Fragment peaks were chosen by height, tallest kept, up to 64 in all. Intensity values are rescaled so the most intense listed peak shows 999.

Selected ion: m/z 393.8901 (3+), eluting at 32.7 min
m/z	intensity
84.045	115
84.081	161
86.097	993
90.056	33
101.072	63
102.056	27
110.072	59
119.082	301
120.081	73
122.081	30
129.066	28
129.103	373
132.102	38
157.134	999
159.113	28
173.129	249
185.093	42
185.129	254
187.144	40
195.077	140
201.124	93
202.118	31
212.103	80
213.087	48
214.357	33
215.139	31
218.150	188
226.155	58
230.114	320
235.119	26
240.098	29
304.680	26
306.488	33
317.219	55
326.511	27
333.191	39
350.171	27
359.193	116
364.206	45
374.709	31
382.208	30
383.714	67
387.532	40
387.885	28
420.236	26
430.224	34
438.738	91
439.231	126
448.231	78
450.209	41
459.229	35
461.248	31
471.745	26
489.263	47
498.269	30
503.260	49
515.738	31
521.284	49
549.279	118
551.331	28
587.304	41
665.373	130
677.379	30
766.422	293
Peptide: ALTQTGGPHVKA, 0.99
PTMs: none
Monoisotopic mass: 1178.6408 Da
Mass error: +6.5 ppm
Matched intensity: 65%
Cleavages seen: 8 of 11
Source protein: Filamin-A (FLNA, P21333)
Measured neutral mass: 1178.648 Da
Fragment assignments: imm. Q-NH3 84.045, imm. K-NH3 84.081, imm. L/I 86.097, y1 90.056, imm. Q 101.072, imm. H 110.072, a2 157.134, y3^2 159.113, b2 185.129, int LT-CO 187.144, y2-NH3 201.124, int TQ-CO 202.118, int GGP 212.103, int LT 215.139, y2 218.150, int TQ 230.114, int PH 235.119, y6^2 304.680, y3 317.219, y7^2 333.191, y8-H2O^2 374.709, y8^2 383.714, precursor-H2O^3 387.885, y9-H2O^2 438.738, y9-NH3^2 439.231, y10-H2O^2 489.263, y10^2 498.269, y5 551.331, y7 665.373, y8 766.422

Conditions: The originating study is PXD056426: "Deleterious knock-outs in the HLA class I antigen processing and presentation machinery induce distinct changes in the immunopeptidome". Sample: Homo sapiens. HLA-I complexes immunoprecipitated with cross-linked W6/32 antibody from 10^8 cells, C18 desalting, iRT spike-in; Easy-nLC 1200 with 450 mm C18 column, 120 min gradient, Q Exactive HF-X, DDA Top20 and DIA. Sample details: strain: HAP1; material: cultured cells; extract: HLA class I immunopeptides (W6/32 immunoprecipitation). Peptides analyzed as is, no protease digest. For these spectra the fragmentation method was HCD.